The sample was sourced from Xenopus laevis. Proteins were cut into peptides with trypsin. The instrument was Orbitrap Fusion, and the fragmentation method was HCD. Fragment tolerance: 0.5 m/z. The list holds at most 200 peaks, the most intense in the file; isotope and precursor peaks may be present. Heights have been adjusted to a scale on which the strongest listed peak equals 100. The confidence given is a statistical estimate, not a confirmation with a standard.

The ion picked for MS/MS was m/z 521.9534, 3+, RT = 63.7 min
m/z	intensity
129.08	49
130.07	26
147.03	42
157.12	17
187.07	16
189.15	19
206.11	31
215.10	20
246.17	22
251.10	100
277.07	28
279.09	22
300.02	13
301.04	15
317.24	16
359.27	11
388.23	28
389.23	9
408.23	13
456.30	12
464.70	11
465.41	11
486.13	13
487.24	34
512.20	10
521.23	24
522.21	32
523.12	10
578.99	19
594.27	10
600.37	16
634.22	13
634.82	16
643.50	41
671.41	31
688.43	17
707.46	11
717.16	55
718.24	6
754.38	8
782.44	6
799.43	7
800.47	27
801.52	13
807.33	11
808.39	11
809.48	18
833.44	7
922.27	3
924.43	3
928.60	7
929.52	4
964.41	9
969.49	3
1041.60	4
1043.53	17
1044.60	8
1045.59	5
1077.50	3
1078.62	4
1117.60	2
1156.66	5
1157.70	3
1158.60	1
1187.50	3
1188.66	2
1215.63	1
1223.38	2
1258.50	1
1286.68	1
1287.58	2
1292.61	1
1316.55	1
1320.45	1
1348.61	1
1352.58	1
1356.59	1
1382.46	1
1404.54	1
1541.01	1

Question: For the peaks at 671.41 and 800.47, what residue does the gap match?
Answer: It works out to 129.06, which fits glutamate (E) (residue mass 129.04).

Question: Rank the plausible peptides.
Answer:
1. MFEIDKEAIVAAVK (0.99)

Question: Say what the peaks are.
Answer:
  129.08 y_1-H2O
  147.03 y_1
  246.17 y_2
  251.10 a_2
  279.09 b_2
  317.24 y_3
  388.23 y_4
  389.23 y_4 M+1
  408.23 b_3
  464.70 y_9++
  487.24 y_5
  578.99 y_11++
  600.37 y_6
  634.82 y_12-NH3++ or y_12-H2O++
  643.50 y_12++
  671.41 y_7
  717.16 y_13++
  782.44 y_8-H2O
  800.47 y_8
  801.52 y_8 M+1
  928.60 y_9
  929.52 y_9 M+1
  964.41 b_8
  1043.53 y_10
  1044.60 y_10 M+1
  1077.50 b_9
  1156.66 y_11
  1157.70 y_11 M+1

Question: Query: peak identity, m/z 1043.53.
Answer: m/z 1043.53: y_10, the last 10 residues (DKEAIVAAVK), charge 1+.

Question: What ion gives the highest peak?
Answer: The ion at m/z 251.10 is a_2, corresponding to the first 2 residues (MF), charge 1+, minus CO.

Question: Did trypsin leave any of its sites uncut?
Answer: Missed sites: 1, after K6.